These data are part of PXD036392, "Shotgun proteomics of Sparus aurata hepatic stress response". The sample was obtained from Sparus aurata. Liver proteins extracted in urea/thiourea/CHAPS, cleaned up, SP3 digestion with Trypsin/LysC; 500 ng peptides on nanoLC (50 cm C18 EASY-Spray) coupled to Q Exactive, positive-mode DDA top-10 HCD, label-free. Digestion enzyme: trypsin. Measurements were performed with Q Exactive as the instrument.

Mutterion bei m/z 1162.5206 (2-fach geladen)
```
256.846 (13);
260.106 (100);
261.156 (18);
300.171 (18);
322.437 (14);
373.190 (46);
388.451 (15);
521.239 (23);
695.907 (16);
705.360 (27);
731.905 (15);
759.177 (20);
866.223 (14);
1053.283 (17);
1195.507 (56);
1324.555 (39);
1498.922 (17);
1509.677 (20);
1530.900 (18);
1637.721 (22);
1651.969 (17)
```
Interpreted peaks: 260.11 b2, 261.16 y2, 300.17 internal LW, 373.19 b3, 521.24 y4, 705.36 y6, 1195.51 y10, 1324.56 y11, 1637.72 y14
First choice: MQLWQEALESC[Carbamidomethyl]NEALEMNK
Assignment confidence: 0.90
Also possible: none
Mods: carbamidomethylation on C11; Elemental formula: C97H154N26O34S3; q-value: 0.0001; From protein: Peptidyl-prolyl cis-trans isomerase D (PPID, A0A671VPQ7); Position in protein: 286-304; Organism: Sparus aurata; Stretches of unproven order: M1-Q2, W4-Q5, E6-L8, S10-E13, A14-L15, E16-M17, N18-K19